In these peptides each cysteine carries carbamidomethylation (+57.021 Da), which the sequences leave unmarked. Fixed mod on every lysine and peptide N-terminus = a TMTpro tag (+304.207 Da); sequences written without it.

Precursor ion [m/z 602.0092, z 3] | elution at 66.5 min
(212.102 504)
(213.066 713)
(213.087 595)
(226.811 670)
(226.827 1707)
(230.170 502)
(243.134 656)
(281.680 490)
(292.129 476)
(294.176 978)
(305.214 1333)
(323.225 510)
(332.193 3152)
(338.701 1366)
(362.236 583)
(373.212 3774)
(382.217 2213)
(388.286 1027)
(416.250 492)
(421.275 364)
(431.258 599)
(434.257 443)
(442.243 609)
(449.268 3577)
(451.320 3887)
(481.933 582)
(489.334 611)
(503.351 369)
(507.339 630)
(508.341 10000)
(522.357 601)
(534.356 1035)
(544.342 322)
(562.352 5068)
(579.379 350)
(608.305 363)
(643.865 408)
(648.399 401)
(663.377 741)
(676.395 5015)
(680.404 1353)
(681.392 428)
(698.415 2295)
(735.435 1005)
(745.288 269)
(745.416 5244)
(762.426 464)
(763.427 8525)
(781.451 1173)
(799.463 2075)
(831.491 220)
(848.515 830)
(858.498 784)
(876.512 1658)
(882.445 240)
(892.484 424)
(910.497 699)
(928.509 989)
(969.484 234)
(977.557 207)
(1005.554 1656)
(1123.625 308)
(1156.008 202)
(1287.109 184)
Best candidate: GSINSLETW[+3.9949]GK (prob. 90%)
Precursor error: +1.9 ppm | Intensity explained: 70% | Protein match: Small ribosomal subunit protein bS6 (rpsF, Q6MRP3) | Position in protein: 41-51 | Measured neutral mass: 1803.006 Da | Order taken from the database: none
Ions assigned:
y2: 508.341
b5: 763.427
b5-H2O: 745.416
b3: 562.352
b4: 676.395
y1: 451.320
b2: 449.268
y3: 698.415
y4: 799.463
b6: 876.512
b7: 1005.554
y3-H2O: 680.404
tag ion: 305.214
y4-H2O: 781.451
a3: 534.356
a5: 735.435
y5: 928.509
a6: 848.515
b6-H2O: 858.498
y5-H2O: 910.497
int LE: 243.134
b2-H2O: 431.258
b1: 362.236
int TW[+3.9949]: 292.129
y3-NH3: 681.392
a4: 648.399
a2: 421.275
b3-H2O: 544.342
a7: 977.557

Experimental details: Enzyme used for proteolysis: trypsin. The mass spectrometer used for acquisition was Orbitrap Fusion Lumos.